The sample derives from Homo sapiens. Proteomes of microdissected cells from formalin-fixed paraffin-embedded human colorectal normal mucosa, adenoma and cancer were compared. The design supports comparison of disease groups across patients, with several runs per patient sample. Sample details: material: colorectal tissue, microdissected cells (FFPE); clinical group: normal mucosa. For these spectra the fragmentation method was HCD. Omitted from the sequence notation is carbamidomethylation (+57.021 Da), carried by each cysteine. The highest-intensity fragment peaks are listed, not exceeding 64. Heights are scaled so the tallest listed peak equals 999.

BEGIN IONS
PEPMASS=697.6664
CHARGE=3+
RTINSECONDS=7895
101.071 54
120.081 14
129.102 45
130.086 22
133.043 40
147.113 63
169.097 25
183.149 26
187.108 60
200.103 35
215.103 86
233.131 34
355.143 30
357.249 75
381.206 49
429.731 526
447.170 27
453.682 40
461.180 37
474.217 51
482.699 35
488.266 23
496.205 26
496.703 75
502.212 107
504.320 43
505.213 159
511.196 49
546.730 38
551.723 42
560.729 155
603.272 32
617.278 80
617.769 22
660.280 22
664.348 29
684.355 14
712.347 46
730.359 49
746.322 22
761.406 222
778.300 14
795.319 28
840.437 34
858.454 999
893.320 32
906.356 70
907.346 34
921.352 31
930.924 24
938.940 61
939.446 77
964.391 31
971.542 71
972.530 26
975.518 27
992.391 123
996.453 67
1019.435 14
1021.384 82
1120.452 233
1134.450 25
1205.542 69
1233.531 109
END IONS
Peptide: VDCERTCAQLPPCFPIK [0.99]
Modifications: only the fixed ones
Chemical formula: C89H143N25O27S3
Calculated mass: 2089.9747 Da
Mass error: +1.3 ppm
Intensity explained: 78%
Backbone bonds with an ion: 12 of 16
Observed mass: 2089.977 Da
Residues the ladder does not order: C3-R5, T6-C7, P15-I16
Fragment matches:
147.113 y1+
357.249 y3+
504.320 y4+
664.348 y5+
761.406 y6+
381.206 y6++
858.454 y7+
429.731 y7++
971.542 y8+
938.940 y15++
996.453 y16++
215.103 b2+
660.280 b5+
921.352 b7+
461.180 b7++
992.391 b8+
496.703 b8++
1120.452 b9+
560.729 b9++
1233.531 b10+
617.278 b10++
129.102 y1-H2O+
130.086 y1-NH3+
551.723 b9-H2O++
187.108 a2+
964.391 a8+
1205.542 a10+
200.103 internal-AQ
355.143 internal-PPC
502.212 internal-PPCF
712.347 internal-PPCFPI
101.071 imm. Q
120.081 imm. F
133.043 imm. C(cam)
939.446 y15++ isotope